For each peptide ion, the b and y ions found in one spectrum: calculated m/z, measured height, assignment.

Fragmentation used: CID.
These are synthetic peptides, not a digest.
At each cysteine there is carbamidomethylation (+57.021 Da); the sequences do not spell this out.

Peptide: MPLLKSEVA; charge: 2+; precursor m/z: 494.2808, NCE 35
189.123 36 y2
229.101 59 b2
335.701 12 b6 2+
342.185 166 b3
380.234 95 y7 2+
400.223 59 b7 2+
405.198 95 y4
428.761 820 y8 2+
449.757 999 b8 2+
455.269 178 b4
533.293 155 y5
583.364 71 b5
646.377 178 y6
670.396 59 b6
759.461 214 y7
799.438 48 b7
856.514 274 y8
898.507 119 b8

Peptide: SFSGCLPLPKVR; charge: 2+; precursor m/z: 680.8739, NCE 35
235.108 20 b2
274.187 30 y2
322.140 20 b3
355.240 10 y6 2+
379.161 20 b4
402.282 20 y3
411.782 30 y7 2+
491.797 40 y8 2+
499.335 310 y4
520.308 70 y9 2+
539.192 60 b5
544.284 20 b10 2+
563.824 370 y10 2+
593.818 30 b11 2+
612.419 40 y5
637.358 30 y11 2+
652.276 140 b6
709.472 999 y6
822.556 170 y7
862.413 50 b8
982.587 40 y8
1039.608 50 y9
1126.640 80 y10
1186.629 70 b11

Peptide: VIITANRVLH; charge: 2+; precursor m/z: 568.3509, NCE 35
213.160 200 b2
269.161 160 y2
326.244 70 b3
355.209 10 y6 2+
368.229 40 y3
384.740 20 b7 2+
405.733 170 y7 2+
427.292 40 b4
434.274 20 b8 2+
462.275 689 y8 2+
490.816 50 b9 2+
498.329 20 b5
518.817 170 y9 2+
524.330 90 y4
638.373 230 y5
709.410 260 y6
768.473 120 b7
810.458 539 y7
867.541 260 b8
923.542 430 y8
980.625 999 b9

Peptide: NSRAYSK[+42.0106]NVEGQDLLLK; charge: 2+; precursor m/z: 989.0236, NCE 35
358.183 60 b3
373.281 120 y3
429.220 60 b4
482.236 30 b8 2+
486.365 440 y4
507.795 30 y9 2+
531.770 40 b9 2+
592.284 240 b5
596.291 60 b10 2+
601.392 110 y5
624.802 50 b11 2+
649.869 10 y11 2+
679.316 120 b6
688.831 90 b12 2+
693.385 30 y12 2+
729.451 80 y6
746.345 270 b13 2+
786.472 559 y7
802.887 200 b14 2+
810.436 10 y14 2+
849.421 390 b7
859.429 220 b15 2+
888.486 80 y15 2+
915.515 310 y8
915.971 100 b16 2+
932.002 120 y16 2+
963.464 300 b8
1014.583 110 y9
1062.533 609 b9
1128.626 150 y10
1191.575 999 b10
1248.597 150 b11
1298.731 100 y11
1376.655 250 b12
1385.763 180 y12
1491.682 979 b13
1548.827 70 y13
1604.766 360 b14
1619.864 80 y14
1717.850 519 b15
1830.934 220 b16

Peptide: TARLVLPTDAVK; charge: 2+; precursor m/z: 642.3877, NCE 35
246.181 110 y2
315.676 30 y6 2+
317.218 340 y3
329.193 90 b3
376.245 20 b7 2+
426.769 20 b8 2+
432.245 60 y4
442.277 40 b4
484.282 340 b9 2+
519.801 240 b10 2+
533.293 30 y5
541.346 350 b5
556.345 40 y10 2+
569.335 50 b11 2+
591.864 30 y11 2+
630.346 549 y6
654.430 969 b6
743.430 210 y7
751.482 30 b7
842.498 110 y8
852.530 100 b8
955.582 140 y9
967.557 999 b9
1038.594 799 b10
1111.683 10 y10
1137.663 889 b11

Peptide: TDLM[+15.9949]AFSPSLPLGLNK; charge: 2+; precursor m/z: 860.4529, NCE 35
261.156 40 y2
330.166 10 b3
431.261 90 y4
477.201 60 b4
513.303 10 y10 2+
544.345 20 y5
548.238 100 b5
622.356 20 y12 2+
641.398 999 y6
695.307 420 b6
695.874 120 y13 2+
752.416 150 y14 2+
754.482 90 y7
782.339 330 b7
809.929 20 y15 2+
841.514 20 y8
938.567 959 y9
966.424 40 b9
1025.599 879 y10
1079.508 529 b10
1172.667 310 y11
1243.704 160 y12
1289.645 80 b12
1346.666 20 b13
1390.740 30 y13
1459.750 150 b14
1573.793 40 b15

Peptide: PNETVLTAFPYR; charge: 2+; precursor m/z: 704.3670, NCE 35
212.103 40 b2
338.182 10 y2
341.146 250 b3
434.240 10 y7 2+
435.235 500 y3
442.193 110 b4
534.298 10 y9 2+
541.262 190 b5
582.303 679 y4
598.819 10 y10 2+
653.341 440 y5
654.346 320 b6
655.841 40 y11 2+
754.388 669 y6
755.393 200 b7
826.430 180 b8
867.472 999 y7
966.541 270 y8
973.499 180 b9
1067.588 220 y9
1196.631 160 y10
1233.615 30 b11
1310.674 40 y11

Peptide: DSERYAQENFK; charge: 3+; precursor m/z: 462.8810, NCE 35
147.113 10 y1
203.066 170 b2
204.616 10 y3 2+
244.609 10 b4 2+
269.137 20 y4 2+
294.181 30 y2
326.140 50 b5 2+
332.109 20 b3
333.166 160 y5 2+
361.659 639 b6 2+
368.685 90 y6 2+
408.224 230 y3
425.688 370 b7 2+
450.217 30 y7 2+
488.210 40 b4
490.209 40 b8 2+
528.267 370 y8 2+
537.267 619 y4
547.231 20 b9 2+
592.788 999 y9 2+
620.765 40 b10 2+
636.304 120 y10 2+
651.273 90 b5
665.325 669 y5
722.310 100 b6
736.362 60 y6
850.369 20 b7
899.426 10 y7

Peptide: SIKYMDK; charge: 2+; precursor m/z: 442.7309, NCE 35
147.113 120 y1
201.123 280 b2
262.140 70 y2
312.165 50 b5 2+
329.218 30 b3
342.673 360 y5 2+
369.678 20 b6 2+
393.180 90 y3
399.215 220 y6 2+
492.282 60 b4
556.244 559 y4
623.322 50 b5
684.339 999 y5
738.349 370 b6

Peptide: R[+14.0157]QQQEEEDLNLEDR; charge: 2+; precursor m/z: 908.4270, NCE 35
290.146 80 y2
419.188 40 y3
532.273 90 y4
566.759 20 y9 2+
585.773 20 b9 2+
642.794 20 b10 2+
646.315 20 y5
684.342 80 b5
699.336 40 b11 2+
759.400 889 y6
763.858 20 b12 2+
813.385 210 b6
821.371 20 b13 2+
823.369 60 y13 2+
874.427 170 y7
942.428 130 b7
1003.469 130 y8
1057.454 999 b8
1132.512 80 y9
1170.539 50 b9
1261.554 30 y10
1284.582 40 b10
1389.613 10 y11
1397.666 50 b11
1526.708 290 b12
1641.735 380 b13
1645.730 30 y13

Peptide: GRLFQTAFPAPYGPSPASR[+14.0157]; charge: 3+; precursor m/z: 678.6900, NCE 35
314.674 40 y6 2+
343.185 20 y7 2+
444.257 40 y4
461.251 50 b8 2+
473.243 999 y9 2+
509.777 70 b9 2+
531.289 30 y5
545.296 280 b10 2+
557.288 719 y11 2+
593.822 60 b11 2+
602.341 20 b5
628.341 270 y6
630.822 110 y12 2+
666.341 30 y13 2+
685.363 130 y7
703.389 190 b6
774.426 90 b7
795.907 30 b15 2+
848.426 40 y8
910.970 20 y17 2+
921.494 300 b8
923.468 40 b18 2+
945.479 290 y9
1016.516 30 y10
1089.584 320 b10
1113.569 90 y11
1406.722 20 b13

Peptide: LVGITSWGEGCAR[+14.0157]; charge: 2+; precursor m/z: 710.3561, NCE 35
213.160 40 b2
260.172 30 y2
270.181 120 b3
383.265 100 b4
420.202 50 y3
425.187 30 y7 2+
468.703 20 y8 2+
477.224 240 y4
484.313 70 b5
519.227 50 y9 2+
571.345 90 b6
575.769 50 y10 2+
604.280 250 y11 2+
606.266 120 y5
653.814 709 y12 2+
663.288 809 y6
757.424 140 b7
814.446 30 b8
849.367 400 y7
936.399 440 y8
943.488 140 b9
1000.510 20 b10
1037.447 999 y9
1150.531 30 y10
1160.541 40 b11
1207.552 220 y11
1231.578 40 b12

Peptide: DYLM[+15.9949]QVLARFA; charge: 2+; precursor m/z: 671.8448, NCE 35
237.123 70 y2
279.098 10 b2
392.182 20 b3
393.224 200 y3
464.262 180 y4
476.258 20 y8 2+
532.800 100 y9 2+
539.217 60 b4
553.787 999 b9 2+
577.346 190 y5
614.331 120 y10 2+
627.321 450 b10 2+
766.344 90 b6
804.473 50 y7
879.428 160 b7
950.465 160 b8
951.508 90 y8
1106.566 290 b9

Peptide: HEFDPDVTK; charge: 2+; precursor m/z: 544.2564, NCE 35
248.160 50 y2
267.109 210 b2
347.229 140 y3
414.177 30 b3
471.204 30 b8 2+
529.204 839 b4
559.309 999 y5
674.336 60 y6
741.284 170 b6
821.404 420 y7
840.352 100 b7
941.400 50 b8
950.447 170 y8